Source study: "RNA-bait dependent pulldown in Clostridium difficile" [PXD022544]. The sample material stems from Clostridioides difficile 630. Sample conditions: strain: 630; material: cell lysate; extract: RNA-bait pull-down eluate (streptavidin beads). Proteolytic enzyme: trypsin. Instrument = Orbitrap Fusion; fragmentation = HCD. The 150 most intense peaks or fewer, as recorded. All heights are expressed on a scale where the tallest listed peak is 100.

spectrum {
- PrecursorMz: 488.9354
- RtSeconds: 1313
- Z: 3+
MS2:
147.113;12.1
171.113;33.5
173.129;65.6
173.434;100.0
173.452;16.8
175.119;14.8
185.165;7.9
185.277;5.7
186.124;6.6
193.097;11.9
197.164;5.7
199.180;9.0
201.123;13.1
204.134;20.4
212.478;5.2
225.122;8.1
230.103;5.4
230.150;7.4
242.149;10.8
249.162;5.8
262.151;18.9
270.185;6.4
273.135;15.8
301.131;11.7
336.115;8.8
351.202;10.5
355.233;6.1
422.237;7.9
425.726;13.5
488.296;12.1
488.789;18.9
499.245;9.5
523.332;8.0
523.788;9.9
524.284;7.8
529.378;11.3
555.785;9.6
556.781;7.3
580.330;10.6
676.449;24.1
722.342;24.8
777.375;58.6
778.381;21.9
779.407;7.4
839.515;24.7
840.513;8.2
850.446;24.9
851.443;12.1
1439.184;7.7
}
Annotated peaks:
y1	147.113
y2	204.134
y3	351.202
y4	422.237
y7	722.342
y8	850.446
y8(2+)	425.726
y9(2+)	499.245
y10(2+)	555.785
b2	242.149
b3	355.233
y2-H2O	186.124
y10-CH4SO(2+)	523.788
b2-NH3	225.122
y8 iso1	851.443
Matches: {"(ac)-AKILM(ox)KGNEAFGK": 0.95}
PTMs: acetylation on the N-terminus and oxidation on M5
Calculated monoisotopic mass: 1463.7806 Da
Precursor mass error: +2.5 ppm
Intensity explained: 24%
Backbone bonds with an ion: 9 of 12
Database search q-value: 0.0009
Protein match: Ferredoxin/flavodoxin oxidoreductase,alpha subunit (CD630_01160, Q18CK8)
Position in protein: 2-14
Precursor neutral mass: 1463.784 Da
Order taken from the database: A1-K2, G7-E9